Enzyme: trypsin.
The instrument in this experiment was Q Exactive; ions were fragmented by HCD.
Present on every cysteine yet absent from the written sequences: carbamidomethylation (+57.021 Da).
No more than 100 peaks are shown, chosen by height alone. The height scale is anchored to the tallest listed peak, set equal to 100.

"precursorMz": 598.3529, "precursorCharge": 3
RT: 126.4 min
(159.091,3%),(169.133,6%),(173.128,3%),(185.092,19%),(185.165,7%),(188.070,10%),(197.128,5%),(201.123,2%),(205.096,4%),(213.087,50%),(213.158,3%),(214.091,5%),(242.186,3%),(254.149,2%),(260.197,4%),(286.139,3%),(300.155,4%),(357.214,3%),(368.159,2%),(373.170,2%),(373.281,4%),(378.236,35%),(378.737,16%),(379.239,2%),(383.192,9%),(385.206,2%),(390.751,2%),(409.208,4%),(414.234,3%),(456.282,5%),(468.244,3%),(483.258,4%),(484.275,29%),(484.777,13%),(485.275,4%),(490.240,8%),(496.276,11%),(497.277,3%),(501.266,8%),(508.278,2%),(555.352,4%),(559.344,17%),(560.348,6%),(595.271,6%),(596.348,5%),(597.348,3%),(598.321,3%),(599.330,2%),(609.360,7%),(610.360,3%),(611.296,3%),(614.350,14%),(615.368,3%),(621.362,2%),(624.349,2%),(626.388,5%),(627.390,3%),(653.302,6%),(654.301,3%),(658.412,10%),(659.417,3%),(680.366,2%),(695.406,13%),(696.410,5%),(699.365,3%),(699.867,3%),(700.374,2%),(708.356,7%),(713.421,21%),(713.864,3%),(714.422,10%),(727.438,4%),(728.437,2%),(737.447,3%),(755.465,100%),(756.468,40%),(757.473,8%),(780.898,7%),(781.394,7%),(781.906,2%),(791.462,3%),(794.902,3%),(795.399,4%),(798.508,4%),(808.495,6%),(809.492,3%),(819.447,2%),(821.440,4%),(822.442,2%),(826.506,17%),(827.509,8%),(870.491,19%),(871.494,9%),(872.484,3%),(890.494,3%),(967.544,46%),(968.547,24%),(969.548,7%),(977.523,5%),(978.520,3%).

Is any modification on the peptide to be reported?
None.

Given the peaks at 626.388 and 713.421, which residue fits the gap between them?
Difference 87.033, in line with serine (S) (residue mass 87.032).

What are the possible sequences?
1) VLKDVASLPDPVGEIIK - near certain

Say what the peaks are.
260.197 (y2), 373.281 (y3), 559.344 (y5), 658.412 (y6), 755.465 (y7), 378.236 (y7^2), 870.491 (y8), 967.544 (y9), 484.275 (y9^2), 213.158 (b2), 456.282 (b4), 555.352 (b5), 626.388 (b6), 713.421 (b7), 357.214 (b7^2), 826.506 (b8), 242.186 (y2-H2O), 609.360 (b6-NH3), 695.406 (b7-H2O), 808.495 (b8-H2O), 185.165 (a2), 798.508 (a8), 169.133 (PV-CO internal), 173.128 (SL-CO internal), 185.092 (PD-CO internal), 197.128 (PV internal), 201.123 (SL internal), 213.087 (PD internal), 254.149 (PVG internal), 286.139 (DVA internal), 300.155 (GEI internal), 373.170 (DVAS internal), 383.192 (PVGE internal), 409.208 (PDPV internal), 414.234 (KDVA internal), 496.276 (PVGEI internal), 595.271 (PDPVGE internal), 214.091 (PD internal iso1), 378.737 (y7^2 iso1), 379.239 (y7^2 iso2), 484.777 (y9^2 iso1), 485.275 (y9^2 iso2), 497.277 (PVGEI internal iso1), 560.348 (y5 iso1), 610.360 (b6-NH3 iso1), 627.390 (b6 iso1), 659.417 (y6 iso1), 696.410 (b7-H2O iso1), 714.422 (b7 iso1), 756.468 (y7 iso1), 757.473 (y7 iso2), 809.492 (b8-H2O iso1), 827.509 (b8 iso1), 871.494 (y8 iso1), 968.547 (y9 iso1), 969.548 (y9 iso2)

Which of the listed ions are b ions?
b2, b4, b5, b6, b7 and b8.

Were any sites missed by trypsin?
Missed cleavage count: 1; located after K3.

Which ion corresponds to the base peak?
Peak at m/z 755.465, assigned y7: the last 7 residues (PVGEIIK), charge 1+.

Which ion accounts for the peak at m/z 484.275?
You are looking at y9^2 at m/z 484.275, which corresponds to the last 9 residues (PDPVGEIIK), charge 2+.